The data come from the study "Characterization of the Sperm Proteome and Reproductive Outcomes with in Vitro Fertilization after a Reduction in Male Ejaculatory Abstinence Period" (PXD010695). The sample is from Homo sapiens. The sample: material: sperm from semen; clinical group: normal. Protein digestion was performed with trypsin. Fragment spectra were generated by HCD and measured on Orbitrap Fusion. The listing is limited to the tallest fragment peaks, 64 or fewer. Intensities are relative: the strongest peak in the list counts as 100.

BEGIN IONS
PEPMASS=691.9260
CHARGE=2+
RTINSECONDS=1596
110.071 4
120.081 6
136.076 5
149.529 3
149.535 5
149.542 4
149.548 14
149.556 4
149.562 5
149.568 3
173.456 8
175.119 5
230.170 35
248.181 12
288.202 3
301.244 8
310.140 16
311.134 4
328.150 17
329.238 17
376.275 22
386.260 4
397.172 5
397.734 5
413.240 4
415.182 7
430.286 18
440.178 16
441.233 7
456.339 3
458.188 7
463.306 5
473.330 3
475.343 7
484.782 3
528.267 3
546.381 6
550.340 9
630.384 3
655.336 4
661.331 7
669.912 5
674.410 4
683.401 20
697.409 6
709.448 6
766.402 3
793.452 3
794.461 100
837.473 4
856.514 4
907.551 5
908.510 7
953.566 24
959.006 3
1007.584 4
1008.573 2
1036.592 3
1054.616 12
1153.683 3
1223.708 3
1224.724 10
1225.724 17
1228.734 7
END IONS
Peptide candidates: {"(+229.16)-VTPFYAVK(+229.16)": "high"}
Theoretical neutral mass: 1381.8375 Da
Share of listed intensity explained: 32%
Backbone bonds with an ion: 7 of 7
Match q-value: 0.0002
From protein: Ornithine decarboxylase (ODC1, P11926)
Location: 62-69
Species: Homo sapiens
Observed mass: 1381.837 Da
Residues the ladder does not order: none
Fragment matches: immonium F 120.08 | immonium Y 136.08 | tag ion 230.17 | a1 301.24 | b1 329.24 | y1 376.28 | b2 430.29 | y2 475.34 | y3 546.38 | b4 674.41 | y4 709.45 | b5 837.47 | y5 856.51 | b6 908.51 | y6 953.57 | b7 1007.58 | y7 1054.62